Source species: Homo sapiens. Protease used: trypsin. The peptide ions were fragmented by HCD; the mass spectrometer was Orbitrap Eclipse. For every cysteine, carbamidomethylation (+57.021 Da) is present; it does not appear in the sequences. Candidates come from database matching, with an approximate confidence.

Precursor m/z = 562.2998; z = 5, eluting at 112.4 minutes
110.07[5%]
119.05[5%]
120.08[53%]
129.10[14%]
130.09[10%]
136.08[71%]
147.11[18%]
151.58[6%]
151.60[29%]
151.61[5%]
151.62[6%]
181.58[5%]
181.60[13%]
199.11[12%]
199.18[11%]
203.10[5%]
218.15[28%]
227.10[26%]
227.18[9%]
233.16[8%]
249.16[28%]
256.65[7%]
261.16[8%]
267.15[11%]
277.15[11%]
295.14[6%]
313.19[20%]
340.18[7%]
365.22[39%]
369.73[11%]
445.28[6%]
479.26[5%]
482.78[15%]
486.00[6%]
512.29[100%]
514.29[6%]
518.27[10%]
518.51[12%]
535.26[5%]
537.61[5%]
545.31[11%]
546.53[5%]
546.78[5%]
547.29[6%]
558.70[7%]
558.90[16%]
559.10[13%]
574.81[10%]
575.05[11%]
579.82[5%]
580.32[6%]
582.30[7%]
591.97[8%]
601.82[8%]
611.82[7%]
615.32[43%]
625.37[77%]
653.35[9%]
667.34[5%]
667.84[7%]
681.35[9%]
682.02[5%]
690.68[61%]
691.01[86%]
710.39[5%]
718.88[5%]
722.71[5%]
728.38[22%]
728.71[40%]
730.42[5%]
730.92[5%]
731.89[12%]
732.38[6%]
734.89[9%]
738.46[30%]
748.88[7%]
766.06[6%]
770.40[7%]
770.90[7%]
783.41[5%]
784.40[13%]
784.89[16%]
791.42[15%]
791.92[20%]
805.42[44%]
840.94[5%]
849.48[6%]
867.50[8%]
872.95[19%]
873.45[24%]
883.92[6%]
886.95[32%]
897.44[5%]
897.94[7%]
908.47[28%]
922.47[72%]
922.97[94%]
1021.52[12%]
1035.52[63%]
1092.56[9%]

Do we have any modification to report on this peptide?
No.

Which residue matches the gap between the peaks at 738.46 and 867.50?
With a residue mass of 129.04, glutamate (E) matches the gap of 129.04.

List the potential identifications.
#1 YLYEIARRHPYFYAPELLFFAK: confident

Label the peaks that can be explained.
{"immonium H": 110.07, "immonium F": 120.08, "y1-18": 129.10, "y1-17": 130.09, "immonium Y": 136.08, "y1": 147.11, "PE-28 internal": 199.11, "LL-28 internal": 199.18, "y2": 218.15, "PE internal": 227.10, "LL internal": 227.18, "LF-28 internal": 233.16, "a2": 249.16, "y4^2": 256.65, "LF internal": 261.16, "FF-28 internal": 267.15, "b2": 277.15, "FF internal": 295.14, "y5^2": 313.19, "PEL internal": 340.18, "y3": 365.22, "y6^2": 369.73, "LFFA internal": 479.26, "y8^2": 482.78, "y4": 512.29, "parent-18^5": 558.70, "parent-17^5": 558.90, "parent-17^5 isotope": 559.10, "b9^2": 601.82, "b14^3": 615.32, "y5": 625.37, "b16^3": 690.68, "b16^3 isotope": 691.01, "b17^3": 728.38, "b17^3 isotope": 728.71, "b11^2": 731.89, "y6": 738.46, "b18^3": 766.06, "b12^2": 805.42, "y7-18": 849.48, "y7": 867.50, "b13^2": 886.95, "b14^2": 922.47, "b14^2 isotope": 922.97, "b16^2": 1035.52}

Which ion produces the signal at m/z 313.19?
The peak at m/z 313.19 comes from y5^2, that is, the last 5 residues (LFFAK), charge 2+.